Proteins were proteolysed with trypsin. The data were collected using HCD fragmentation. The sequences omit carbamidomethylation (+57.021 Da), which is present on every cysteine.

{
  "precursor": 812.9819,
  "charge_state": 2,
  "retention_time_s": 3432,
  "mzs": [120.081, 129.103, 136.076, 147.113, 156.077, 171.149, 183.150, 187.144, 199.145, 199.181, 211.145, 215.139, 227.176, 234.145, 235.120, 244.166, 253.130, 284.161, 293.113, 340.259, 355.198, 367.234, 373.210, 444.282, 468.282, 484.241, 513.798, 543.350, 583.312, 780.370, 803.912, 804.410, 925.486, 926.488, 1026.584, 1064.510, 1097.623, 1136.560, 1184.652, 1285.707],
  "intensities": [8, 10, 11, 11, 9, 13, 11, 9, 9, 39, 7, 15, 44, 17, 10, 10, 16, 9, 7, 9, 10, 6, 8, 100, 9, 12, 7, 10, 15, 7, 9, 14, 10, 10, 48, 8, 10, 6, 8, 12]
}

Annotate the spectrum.
147.113 y1 +K, 234.145 y2 +S, 444.282 y4 +PL, 543.350 y5 +V, 1026.584 y10, 513.798 y10²⁺, 1097.623 y11 +A, 1184.652 y12 +S, 1285.707 y13 +T, 227.176 b2 +LI, 340.259 b3 +L, 129.103 y1-H2O, 199.181 a2, 183.150 internal PL-CO, 187.144 internal LT-CO, 211.145 internal PL, 215.139 internal LT, 367.234 internal GLVP, 373.210 internal LTSA, 484.241 internal PDTGL, 583.312 internal PDTGLV

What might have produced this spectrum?
LILTSAPDTGLVPLSK (99%)

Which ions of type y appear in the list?
y1, y2, y4, y5, y10, y11, y12 and y13.